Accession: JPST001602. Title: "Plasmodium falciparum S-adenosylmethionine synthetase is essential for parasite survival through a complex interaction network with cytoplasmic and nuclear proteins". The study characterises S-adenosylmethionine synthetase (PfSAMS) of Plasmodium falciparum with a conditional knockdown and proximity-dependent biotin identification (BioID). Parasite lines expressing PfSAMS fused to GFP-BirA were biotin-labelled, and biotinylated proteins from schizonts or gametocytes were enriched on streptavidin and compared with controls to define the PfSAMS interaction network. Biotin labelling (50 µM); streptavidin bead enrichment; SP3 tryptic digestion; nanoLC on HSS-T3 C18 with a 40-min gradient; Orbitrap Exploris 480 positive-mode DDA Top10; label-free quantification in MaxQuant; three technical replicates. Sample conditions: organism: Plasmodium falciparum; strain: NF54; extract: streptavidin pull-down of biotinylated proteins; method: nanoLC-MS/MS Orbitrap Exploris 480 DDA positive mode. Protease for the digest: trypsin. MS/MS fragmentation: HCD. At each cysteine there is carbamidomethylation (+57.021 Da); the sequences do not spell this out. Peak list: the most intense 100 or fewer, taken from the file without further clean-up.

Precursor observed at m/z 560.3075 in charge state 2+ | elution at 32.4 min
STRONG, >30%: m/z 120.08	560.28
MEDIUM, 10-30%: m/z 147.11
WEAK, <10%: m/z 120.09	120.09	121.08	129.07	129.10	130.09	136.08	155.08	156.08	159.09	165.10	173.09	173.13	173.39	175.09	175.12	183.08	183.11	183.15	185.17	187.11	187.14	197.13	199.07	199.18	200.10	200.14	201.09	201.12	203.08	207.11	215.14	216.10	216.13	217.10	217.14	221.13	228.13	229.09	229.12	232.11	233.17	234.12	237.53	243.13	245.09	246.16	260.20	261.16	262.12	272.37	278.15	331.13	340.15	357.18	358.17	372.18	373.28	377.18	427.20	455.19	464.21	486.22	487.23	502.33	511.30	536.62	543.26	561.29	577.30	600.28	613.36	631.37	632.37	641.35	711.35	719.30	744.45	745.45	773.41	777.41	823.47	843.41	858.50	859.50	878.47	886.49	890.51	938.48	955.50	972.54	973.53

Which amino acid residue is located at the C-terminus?
Residue: lysine (K).

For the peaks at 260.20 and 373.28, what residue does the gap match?
Measured gap 113.08 versus residue mass 113.08: a match to leucine or isoleucine (L/I).

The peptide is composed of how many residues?
9 residues long.

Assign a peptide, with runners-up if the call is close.
FNNLEELIK
Chance of being right: 99%
Lower-ranked matches: nothing close

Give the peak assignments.
y1 +K: 147.11
y2 +I: 260.20
y3 +L: 373.28
y4 +E: 502.33
y5 +E: 631.37
y6 +L: 744.45
y7 +N: 858.50
y8 +N: 972.54
b2 +FN: 262.12
y1-H2O: 129.10
y1-NH3: 130.09
y5-H2O: 613.36
b2-NH3: 245.09
b5-H2O: 600.28
b8-H2O: 955.50
a2: 234.12
internal NL-CO: 200.14
internal LE-CO: 215.14
internal NL: 228.13
internal NN: 229.09
internal LE: 243.13
internal NLE: 357.18
internal LEE: 372.18
internal NLEE: 486.22
F immonium: 120.08
F immonium 13C: 121.08
internal NLEE 13C: 487.23
y5 13C: 632.37
y6 13C: 745.45
y7 13C: 859.50